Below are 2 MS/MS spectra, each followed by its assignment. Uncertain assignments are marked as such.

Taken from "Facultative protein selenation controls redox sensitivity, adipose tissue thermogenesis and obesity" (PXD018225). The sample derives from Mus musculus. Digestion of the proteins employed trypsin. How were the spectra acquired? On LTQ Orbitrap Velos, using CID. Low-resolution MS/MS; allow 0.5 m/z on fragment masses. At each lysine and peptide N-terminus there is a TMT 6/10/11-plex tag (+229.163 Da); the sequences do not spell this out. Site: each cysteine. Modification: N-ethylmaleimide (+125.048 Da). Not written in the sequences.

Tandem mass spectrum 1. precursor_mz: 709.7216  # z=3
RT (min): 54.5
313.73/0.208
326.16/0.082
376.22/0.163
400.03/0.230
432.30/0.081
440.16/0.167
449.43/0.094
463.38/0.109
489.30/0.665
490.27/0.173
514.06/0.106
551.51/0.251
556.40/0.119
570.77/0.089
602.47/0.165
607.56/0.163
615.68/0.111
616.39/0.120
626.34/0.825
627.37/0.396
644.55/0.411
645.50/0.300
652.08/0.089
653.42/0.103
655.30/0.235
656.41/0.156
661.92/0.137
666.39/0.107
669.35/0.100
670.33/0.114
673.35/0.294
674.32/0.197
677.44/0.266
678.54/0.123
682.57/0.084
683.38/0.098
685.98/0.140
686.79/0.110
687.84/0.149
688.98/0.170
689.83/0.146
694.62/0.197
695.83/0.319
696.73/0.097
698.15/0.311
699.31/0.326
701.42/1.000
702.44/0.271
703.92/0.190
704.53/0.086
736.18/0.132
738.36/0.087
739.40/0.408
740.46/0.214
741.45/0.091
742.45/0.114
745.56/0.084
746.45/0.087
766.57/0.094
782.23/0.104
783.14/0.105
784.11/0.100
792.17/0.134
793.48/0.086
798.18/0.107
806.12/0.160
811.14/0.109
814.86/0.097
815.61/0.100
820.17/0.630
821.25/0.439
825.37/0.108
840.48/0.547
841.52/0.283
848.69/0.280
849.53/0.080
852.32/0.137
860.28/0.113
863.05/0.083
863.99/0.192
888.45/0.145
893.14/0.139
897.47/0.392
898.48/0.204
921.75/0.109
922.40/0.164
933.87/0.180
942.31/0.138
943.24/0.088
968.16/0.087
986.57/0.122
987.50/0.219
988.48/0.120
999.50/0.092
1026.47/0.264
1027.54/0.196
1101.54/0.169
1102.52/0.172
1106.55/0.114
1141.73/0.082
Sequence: VASS(fo)VPVENFTIHGGLSR
Posterior probability: 0.50
Other contenders: VAS(fo)SVPVENFTIHGGLSR, probability 0.35; another sequence or form, probability 0.15
Protein match: 2-oxoglutarate dehydrogenase complex component E1 (Ogdh, Q60597)
Location: 620-637
Precursor neutral mass: 2126.143 Da
Identified fragments (first sequence):
432.30,y(4)+
489.30,y(5)+
490.27,y(5)+ 13C
551.51,y(10)++
626.34,y(6)+
627.37,y(6)+ 13C
644.55,b(10)++
683.38,b(5)-H2O+
701.42,b(5)+
702.44,b(5)+ 13C
739.40,y(7)+
740.46,y(7)+ 13C
820.17,b(13)++
840.48,y(8)+
841.52,y(8)+ 13C
848.69,b(14)++
897.47,b(7)+
898.48,b(7)+ 13C
987.50,y(9)+
988.48,y(9)+ 13C
1026.47,b(8)+
1027.54,b(8)+ 13C
1101.54,y(10)+

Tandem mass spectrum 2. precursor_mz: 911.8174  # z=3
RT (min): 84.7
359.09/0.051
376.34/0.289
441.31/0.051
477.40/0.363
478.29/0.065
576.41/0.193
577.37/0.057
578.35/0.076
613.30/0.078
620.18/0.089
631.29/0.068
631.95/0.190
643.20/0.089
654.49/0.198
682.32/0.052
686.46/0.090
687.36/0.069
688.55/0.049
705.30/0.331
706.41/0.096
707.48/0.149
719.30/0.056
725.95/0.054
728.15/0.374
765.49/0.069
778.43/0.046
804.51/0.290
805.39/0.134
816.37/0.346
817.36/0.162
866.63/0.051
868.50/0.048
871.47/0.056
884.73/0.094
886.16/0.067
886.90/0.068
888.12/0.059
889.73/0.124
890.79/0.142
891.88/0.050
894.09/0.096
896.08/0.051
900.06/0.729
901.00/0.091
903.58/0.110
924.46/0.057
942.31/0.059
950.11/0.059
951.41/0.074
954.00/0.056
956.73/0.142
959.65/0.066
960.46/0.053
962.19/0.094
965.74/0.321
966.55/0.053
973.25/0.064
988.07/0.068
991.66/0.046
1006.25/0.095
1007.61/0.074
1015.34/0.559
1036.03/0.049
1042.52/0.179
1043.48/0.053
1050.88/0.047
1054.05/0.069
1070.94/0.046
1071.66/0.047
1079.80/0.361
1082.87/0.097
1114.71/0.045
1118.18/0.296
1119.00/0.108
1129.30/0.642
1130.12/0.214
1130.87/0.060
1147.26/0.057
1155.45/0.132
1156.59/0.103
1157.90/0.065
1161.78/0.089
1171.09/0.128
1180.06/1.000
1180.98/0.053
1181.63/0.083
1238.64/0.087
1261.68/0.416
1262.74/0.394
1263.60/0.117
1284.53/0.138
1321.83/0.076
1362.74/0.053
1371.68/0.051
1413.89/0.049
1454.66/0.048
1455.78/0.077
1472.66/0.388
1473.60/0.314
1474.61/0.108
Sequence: AEEQEPELT(fo)STPNFVVEVTK
Posterior probability: 0.60
Other contenders: AEEQEPELTS(fo)TPNFVVEVTK, probability 0.30
Protein match: Complement component 1 Q subcomponent-binding protein, mitochondrial (C1qbp, Q8R5L1)
Location: 153-172
Precursor neutral mass: 2732.430 Da
Identified fragments (first sequence):
376.34,y(1)+
477.40,y(2)+
478.29,y(2)+ 13C
576.41,y(3)+
577.37,y(3)+ 13C
686.46,b(10)++
705.30,y(4)+
706.41,y(4)+ 13C
728.15,b(11)-H2O++
804.51,y(5)+
805.39,y(5)+ 13C
816.37,b(5)+
817.36,b(5)+ 13C
903.58,y(6)+
956.73,b(15)-H2O++
959.65,y(15)++
965.74,b(15)++
1006.25,b(16)-H2O++
1015.34,b(16)++
1042.52,b(7)+
1043.48,b(7)+ 13C
1079.80,b(17)++
1129.30,b(18)++
1155.45,b(8)+
1156.59,b(8)+ 13C
1180.06,b(19)++
1261.68,y(9)+
1262.74,y(9)+ 13C
1284.53,b(9)+
1362.74,y(10)+
1371.68,b(10)+
1454.66,b(11)-H2O+
1472.66,b(11)+
1473.60,b(11)+ 13C